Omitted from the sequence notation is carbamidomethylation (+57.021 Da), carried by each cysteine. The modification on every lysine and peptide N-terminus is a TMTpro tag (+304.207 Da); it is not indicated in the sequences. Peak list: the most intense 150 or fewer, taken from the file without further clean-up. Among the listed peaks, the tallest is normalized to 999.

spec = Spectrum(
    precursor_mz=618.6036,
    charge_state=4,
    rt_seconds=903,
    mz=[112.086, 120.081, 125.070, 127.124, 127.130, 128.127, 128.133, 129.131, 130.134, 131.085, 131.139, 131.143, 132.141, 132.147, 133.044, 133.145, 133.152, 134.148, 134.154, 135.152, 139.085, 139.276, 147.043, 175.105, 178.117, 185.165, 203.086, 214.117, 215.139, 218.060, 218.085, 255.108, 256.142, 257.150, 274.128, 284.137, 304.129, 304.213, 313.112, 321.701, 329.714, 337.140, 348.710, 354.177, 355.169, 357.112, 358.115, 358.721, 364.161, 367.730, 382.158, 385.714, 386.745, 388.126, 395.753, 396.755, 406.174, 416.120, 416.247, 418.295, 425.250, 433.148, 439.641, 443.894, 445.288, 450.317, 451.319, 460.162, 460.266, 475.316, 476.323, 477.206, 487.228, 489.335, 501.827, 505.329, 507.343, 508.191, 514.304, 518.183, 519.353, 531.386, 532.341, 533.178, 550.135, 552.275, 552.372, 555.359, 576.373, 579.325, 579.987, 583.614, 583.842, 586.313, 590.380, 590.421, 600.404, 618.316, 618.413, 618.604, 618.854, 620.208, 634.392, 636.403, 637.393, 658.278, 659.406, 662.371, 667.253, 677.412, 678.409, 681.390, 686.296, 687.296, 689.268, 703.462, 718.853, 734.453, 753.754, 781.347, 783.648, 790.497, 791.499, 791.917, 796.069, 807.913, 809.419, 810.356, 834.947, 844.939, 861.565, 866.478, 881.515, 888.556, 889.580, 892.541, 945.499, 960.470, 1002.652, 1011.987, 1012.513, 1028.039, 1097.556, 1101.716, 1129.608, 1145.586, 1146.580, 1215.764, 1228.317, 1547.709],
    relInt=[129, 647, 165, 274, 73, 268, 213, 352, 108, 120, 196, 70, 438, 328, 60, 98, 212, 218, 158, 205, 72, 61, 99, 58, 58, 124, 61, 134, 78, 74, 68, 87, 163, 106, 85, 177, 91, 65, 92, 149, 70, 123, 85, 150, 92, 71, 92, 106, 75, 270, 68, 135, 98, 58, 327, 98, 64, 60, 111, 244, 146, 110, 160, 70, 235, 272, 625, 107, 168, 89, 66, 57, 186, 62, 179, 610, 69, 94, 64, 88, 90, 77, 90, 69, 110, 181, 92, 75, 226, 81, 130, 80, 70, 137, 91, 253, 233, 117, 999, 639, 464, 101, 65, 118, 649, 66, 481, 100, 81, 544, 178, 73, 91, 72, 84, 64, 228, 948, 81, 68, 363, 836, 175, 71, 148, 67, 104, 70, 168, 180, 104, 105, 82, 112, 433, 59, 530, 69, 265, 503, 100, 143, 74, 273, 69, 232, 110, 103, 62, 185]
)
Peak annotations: 734.45 (y3), 790.50 (b5), 637.39 (y2), 120.08 (imm(F)), 618.60 (parent++++), 451.32 (y1), 677.41 (b4), 659.41 (b4-H2O), 618.85 (parent++++ 13C), 132.14 (reporter), 889.58 (b6), 129.13 (reporter), 132.15 (reporter), 127.12 (reporter), 1101.72 (b8), 367.73 (y3++), 128.13 (reporter), 1002.65 (b7), 576.37 (b3), 134.15 (reporter), 128.13 (reporter), 133.15 (reporter), 135.15 (reporter), 131.14 (reporter), 678.41 (b4 13C), 791.50 (b5 13C), 134.15 (reporter), 433.15 (int(NSAC)), 130.13 (reporter), 861.57 (a6), 1215.76 (b9), 133.15 (reporter), 475.32 (b2), 881.52 (y4), 127.13 (reporter), 791.92 (y11++), 131.14 (reporter), 133.04 (imm(C(cam)))
Top candidate: GLTTLVLVNSACGFPWK, probability 99%
Explained intensity: 44%
Bonds covered: 12 of 16
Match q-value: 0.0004
Protein: Constitutive coactivator of peroxisome proliferator-activated receptor gamma (FAM120B, Q96EK7)
Protein positions: 779-795
Organism: Homo sapiens
Measured neutral mass: 2470.385 Da

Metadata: Sample species: Homo sapiens. Conditions of this sample: run type: fraction series; material: spinal cord tissue; extract: high-pH reversed-phase peptide fraction; fraction: 56. The digesting enzyme was trypsin. Which instrument and fragmentation? Orbitrap Astral and HCD.